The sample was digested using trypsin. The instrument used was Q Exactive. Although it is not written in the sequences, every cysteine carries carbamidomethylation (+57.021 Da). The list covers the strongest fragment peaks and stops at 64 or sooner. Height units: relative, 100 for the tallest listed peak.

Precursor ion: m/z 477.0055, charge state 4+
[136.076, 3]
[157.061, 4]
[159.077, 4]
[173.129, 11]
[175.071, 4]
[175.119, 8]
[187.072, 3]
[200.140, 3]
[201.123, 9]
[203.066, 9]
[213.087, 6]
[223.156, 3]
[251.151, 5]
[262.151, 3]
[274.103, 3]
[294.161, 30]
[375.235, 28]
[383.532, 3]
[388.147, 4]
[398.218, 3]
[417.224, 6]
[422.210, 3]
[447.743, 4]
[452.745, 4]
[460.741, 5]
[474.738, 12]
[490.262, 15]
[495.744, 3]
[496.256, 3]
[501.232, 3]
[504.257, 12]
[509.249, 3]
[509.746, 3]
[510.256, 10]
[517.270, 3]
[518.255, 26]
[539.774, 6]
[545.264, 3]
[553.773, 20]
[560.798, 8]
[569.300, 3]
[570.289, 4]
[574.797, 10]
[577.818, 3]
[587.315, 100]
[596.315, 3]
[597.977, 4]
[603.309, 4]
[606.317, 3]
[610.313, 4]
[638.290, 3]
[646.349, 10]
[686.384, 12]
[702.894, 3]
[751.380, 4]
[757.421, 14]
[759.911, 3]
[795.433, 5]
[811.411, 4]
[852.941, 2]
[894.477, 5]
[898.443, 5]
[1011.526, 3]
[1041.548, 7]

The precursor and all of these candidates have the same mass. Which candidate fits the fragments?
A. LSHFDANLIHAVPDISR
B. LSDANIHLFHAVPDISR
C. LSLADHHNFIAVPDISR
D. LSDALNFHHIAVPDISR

Candidate B. Matches (b and y ions) = 18 for A, 25 for B, 15 for C and 19 for D.

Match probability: 0.99
Fragment annotation: 175.12 (y1), 262.15 (y2), 375.24 (y3), 490.26 (y4), 587.32 (y5), 294.16 (y5++), 686.38 (y6), 757.42 (y7), 894.48 (y8), 447.74 (y8++), 1041.55 (y9), 577.82 (y10++), 646.35 (y11++), 702.89 (y12++), 759.91 (y13++), 795.43 (y14++), 398.22 (y14++++), 852.94 (y15++), 597.98 (y16+++), 201.12 (b2), 501.23 (b5), 751.38 (b7), 1011.53 (b9), 574.80 (b10++), 383.53 (b10+++), 610.31 (b11++), 569.30 (y5-H2O), 570.29 (y5-NH3), 173.13 (a2), 159.08 (int. DA-CO), 175.07 (int. SD-CO), 187.07 (int. DA), 203.07 (int. SD), 213.09 (int. PD), 223.16 (int. IH-CO), 251.15 (int. IH), 274.10 (int. SDA), 388.15 (int. SDAN)